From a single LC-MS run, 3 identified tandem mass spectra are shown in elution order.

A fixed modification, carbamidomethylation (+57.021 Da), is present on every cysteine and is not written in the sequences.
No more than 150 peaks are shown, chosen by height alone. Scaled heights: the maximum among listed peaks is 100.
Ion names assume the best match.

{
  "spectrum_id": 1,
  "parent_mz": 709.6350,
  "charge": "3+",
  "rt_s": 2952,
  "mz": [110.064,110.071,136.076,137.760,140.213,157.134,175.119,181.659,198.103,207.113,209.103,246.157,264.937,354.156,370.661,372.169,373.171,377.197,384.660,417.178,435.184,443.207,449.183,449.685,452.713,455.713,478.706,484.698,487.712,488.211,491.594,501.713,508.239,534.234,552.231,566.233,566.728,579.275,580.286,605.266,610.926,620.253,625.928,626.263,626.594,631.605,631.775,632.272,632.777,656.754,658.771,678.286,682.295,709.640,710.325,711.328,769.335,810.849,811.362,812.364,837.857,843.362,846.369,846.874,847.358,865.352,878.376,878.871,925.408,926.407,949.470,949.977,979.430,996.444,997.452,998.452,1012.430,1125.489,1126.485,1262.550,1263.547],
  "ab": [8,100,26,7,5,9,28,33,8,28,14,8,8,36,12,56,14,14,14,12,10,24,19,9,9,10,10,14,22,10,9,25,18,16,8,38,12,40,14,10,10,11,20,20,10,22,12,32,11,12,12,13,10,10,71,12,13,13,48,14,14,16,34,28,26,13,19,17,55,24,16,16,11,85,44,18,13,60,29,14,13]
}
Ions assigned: 175.119: y1; 246.157: y2; 377.197: y3; 508.239: y4; 579.275: y5; 811.362: y7; 925.408: y8; 996.444: y9; 1125.489: y10; 1262.550: y11; 631.775: y11²⁺; 682.295: y12²⁺; 769.335: y14²⁺; 878.376: y16²⁺; 631.605: y17³⁺; 372.169: b3; 443.207: b4; 865.352: b8; 501.713: b9²⁺; 566.233: b10²⁺; 658.771: b12²⁺; 979.430: y9-NH3; 846.369: y16-CH4SO²⁺; 354.156: b3-H2O; 207.113: a2; 709.640: prec³⁺; 209.103: int(HA); 110.071: H immonium; 136.076: Y immonium; 373.171: b3 M+1; 812.364: y7 M+1; 846.874: y16-CH4SO²⁺ M+1; 878.871: y16²⁺ M+1; 926.407: y8 M+1; 997.452: y9 M+1; 998.452: y9 M+2; 1126.485: y10 M+1; 1263.547: y11 M+1
Sequence: AYHAM(ox)SSTHEANTMAMMAR - 99%
Error: +1.4 ppm | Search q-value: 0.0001 | Species: Mycobacterium tuberculosis | Measured neutral mass: 2125.883 Da

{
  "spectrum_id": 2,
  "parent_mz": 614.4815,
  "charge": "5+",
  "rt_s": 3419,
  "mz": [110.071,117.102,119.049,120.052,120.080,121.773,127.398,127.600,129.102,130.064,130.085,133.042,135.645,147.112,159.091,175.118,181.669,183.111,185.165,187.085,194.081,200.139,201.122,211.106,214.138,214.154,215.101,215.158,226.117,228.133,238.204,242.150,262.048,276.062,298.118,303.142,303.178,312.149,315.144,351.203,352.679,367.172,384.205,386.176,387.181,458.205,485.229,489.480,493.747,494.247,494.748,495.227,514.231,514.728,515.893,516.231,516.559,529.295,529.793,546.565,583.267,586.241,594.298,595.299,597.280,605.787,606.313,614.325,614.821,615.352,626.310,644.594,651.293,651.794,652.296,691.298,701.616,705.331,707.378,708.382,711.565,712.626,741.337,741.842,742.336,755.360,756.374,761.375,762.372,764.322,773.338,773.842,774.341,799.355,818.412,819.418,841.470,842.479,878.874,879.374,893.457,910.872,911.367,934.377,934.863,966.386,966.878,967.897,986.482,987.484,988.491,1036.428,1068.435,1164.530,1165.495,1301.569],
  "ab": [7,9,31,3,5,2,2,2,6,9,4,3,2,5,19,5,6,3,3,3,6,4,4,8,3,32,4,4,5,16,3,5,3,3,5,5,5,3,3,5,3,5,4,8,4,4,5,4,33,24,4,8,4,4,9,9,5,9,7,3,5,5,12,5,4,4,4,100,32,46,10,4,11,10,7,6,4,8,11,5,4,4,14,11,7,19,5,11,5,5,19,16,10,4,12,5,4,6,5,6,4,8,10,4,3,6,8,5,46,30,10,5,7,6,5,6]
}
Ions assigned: 147.112: y1; 351.203: y3; 626.310: y6; 755.360: y7; 1164.530: y11; 1301.569: y12; 651.293: y12²⁺; 773.338: y14²⁺; 515.893: y14³⁺; 910.872: y16²⁺; 228.133: b2; 594.298: b6; 129.102: y1-H2O; 130.085: y1-NH3; 741.337: y14-CH4SO²⁺; 764.322: y14-H2O²⁺; 878.874: y16-CH4SO²⁺; 966.386: y17-NH3²⁺; 1165.495: y20-NH3²⁺; 211.106: b2-NH3; 705.331: b7-NH3; 352.679: b7-H2O²⁺; 200.139: a2; 367.172: int(ATGH); 110.071: H immonium; 120.080: F immonium; 133.042: C(cam) immonium; 159.091: W immonium; 516.231: y14³⁺ M+1; 595.299: b6 M+1; 651.794: y12²⁺ M+1; 652.296: y12²⁺ M+2; 741.842: y14-CH4SO²⁺ M+1; 773.842: y14²⁺ M+1; 774.341: y14²⁺ M+2; 879.374: y16-CH4SO²⁺ M+1; 911.367: y16²⁺ M+1
Sequence: VQATGHQVIWQCDPM(ox)HGNTHESSTGFK - 90%
Error: +1.5 ppm | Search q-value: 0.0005 | Species: Mycobacterium tuberculosis | Measured neutral mass: 3067.371 Da

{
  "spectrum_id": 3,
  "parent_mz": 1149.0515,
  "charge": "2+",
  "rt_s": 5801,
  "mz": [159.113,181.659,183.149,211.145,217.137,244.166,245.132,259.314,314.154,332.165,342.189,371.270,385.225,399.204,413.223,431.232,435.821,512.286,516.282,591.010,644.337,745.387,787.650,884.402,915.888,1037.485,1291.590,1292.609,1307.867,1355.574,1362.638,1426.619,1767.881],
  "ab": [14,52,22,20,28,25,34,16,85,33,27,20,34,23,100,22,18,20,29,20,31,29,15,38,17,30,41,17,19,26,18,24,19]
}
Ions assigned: 244.166: y2; 516.282: y6; 644.337: y8; 745.387: y9; 1037.485: y11; 1355.574: y15; 1426.619: y16; 884.402: y19²⁺; 245.132: b2; 332.165: b3; 431.232: b4; 1291.590: y15-CH4SO; 1362.638: y16-CH4SO; 314.154: b3-H2O; 413.223: b4-H2O; 512.286: b5-H2O; 217.137: a2; 183.149: int(PL-CO); 211.145: int(PL)
Sequence: MLSVVPLMAGGGM(ox)YETGAGGSAPK - 90%
Error: -0.7 ppm | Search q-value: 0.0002 | Species: Mycobacterium tuberculosis | Measured neutral mass: 2296.088 Da

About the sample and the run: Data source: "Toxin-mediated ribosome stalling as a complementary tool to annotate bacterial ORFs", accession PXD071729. Source species: Mycobacterium tuberculosis H37Rv. The enzyme used for digestion was trypsin. Acquisition was done on Orbitrap Eclipse.